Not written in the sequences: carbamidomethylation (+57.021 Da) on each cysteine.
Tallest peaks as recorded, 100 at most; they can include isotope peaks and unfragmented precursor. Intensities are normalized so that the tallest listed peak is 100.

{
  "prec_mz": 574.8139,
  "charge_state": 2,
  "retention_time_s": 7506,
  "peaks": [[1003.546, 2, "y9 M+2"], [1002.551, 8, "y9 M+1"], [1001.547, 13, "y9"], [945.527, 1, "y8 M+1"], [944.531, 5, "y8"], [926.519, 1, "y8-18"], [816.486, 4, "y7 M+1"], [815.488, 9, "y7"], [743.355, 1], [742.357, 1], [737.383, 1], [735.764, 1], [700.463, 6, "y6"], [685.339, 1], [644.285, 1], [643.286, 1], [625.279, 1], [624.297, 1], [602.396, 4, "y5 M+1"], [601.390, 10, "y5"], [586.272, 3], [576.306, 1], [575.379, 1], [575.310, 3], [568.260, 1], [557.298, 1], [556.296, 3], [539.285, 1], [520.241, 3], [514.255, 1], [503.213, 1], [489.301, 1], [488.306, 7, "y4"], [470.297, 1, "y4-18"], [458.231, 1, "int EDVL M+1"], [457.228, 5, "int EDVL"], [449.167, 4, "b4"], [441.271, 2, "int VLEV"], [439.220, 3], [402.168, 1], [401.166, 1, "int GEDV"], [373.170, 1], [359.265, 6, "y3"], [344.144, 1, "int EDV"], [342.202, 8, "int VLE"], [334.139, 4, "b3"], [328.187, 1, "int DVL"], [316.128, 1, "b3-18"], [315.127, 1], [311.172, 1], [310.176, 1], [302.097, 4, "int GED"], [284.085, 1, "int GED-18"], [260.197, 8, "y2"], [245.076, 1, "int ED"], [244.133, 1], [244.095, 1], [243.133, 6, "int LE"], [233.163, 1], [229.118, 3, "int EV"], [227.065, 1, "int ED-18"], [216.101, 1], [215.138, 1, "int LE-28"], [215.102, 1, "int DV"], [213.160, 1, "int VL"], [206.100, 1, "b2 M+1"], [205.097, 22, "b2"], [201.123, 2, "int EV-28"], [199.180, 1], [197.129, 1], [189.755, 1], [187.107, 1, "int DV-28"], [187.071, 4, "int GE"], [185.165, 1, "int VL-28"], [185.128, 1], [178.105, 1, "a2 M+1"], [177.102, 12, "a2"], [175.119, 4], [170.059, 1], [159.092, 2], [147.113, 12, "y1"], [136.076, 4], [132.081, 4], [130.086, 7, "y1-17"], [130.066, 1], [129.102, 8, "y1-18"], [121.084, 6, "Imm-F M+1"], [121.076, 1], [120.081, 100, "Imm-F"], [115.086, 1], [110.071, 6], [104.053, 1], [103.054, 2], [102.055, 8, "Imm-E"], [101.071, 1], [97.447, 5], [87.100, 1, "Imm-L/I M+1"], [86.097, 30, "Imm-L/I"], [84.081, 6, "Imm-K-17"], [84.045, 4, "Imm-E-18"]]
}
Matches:
* FGEDVLEVIK - 99%
PTMs: none
Theoretical neutral mass: 1147.6125 Da
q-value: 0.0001
Species: Mus musculus
Measured neutral mass: 1147.613 Da
Order not shown by the fragments: none

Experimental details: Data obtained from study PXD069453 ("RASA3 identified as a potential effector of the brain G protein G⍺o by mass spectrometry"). The sample material stems from Mus musculus. Sample conditions: material: whole brain lysate immunoprecipitate; treatment: control IgG IP; extract: gel plug in-gel tryptic digest. Enzyme used for proteolysis: trypsin. Instrument and fragmentation method: Q Exactive Plus, HCD.